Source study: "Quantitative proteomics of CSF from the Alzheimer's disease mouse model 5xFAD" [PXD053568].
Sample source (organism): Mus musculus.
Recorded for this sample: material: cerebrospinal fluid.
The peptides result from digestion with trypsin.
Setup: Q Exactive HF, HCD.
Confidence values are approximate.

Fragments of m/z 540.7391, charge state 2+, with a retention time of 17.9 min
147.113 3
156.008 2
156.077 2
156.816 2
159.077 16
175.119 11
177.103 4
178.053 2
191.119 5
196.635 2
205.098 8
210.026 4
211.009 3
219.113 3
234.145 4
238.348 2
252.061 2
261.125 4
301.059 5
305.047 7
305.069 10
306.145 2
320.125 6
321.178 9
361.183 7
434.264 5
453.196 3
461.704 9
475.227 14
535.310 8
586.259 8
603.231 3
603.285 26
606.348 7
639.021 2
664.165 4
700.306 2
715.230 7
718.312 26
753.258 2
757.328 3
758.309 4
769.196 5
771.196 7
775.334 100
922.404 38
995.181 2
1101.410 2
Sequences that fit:
- SAFGDQNGER, probability 0.99
Molecular formula: C43H65N15O18
Theoretical neutral mass: 1079.4632 Da
Precursor mass error: +0.4 ppm
Share of listed intensity explained: 71%
Bond coverage: 7 of 9
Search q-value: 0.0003
Neutral mass: 1079.464 Da
Termini: one end was not made by the enzyme
Order not shown by the fragments: S1-A2, G8-E9
Peak identities: 159.077 (b2), 175.119 (y1), 177.103 (FG-CO internal), 191.119 (AF-CO internal), 205.098 (FG internal), 219.113 (AF internal), 306.145 (b3), 320.125 (FGD internal), 361.183 (y3), 453.196 (y8-NH3++), 461.704 (y8++), 475.227 (y4), 586.259 (y5-NH3), 603.285 (y5), 700.306 (y6-H2O), 718.312 (y6), 757.328 (y7-H2O), 758.309 (y7-NH3), 775.334 (y7), 922.404 (y8)